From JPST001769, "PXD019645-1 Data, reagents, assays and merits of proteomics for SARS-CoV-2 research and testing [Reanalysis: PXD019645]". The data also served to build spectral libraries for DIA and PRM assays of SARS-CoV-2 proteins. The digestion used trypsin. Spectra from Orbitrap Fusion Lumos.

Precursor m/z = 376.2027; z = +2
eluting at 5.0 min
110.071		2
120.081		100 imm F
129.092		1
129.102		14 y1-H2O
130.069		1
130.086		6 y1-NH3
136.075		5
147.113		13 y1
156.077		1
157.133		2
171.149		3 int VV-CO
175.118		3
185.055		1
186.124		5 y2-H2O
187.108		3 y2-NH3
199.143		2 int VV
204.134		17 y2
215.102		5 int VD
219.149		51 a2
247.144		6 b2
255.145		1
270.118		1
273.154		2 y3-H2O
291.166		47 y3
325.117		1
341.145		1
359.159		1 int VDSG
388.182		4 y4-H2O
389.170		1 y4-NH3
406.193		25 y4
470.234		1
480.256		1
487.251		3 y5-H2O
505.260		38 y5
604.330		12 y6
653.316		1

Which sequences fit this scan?
FVVDSGK 0.99

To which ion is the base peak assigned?
The peak at m/z 120.081 comes from imm F, that is, the immonium ion of phenylalanine.

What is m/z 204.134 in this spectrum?
The identity of the m/z 204.134 peak is y2: the last 2 residues (GK), charge 1+.

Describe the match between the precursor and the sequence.
m/z calculated: 376.2029. Resulting error: -0.5 ppm.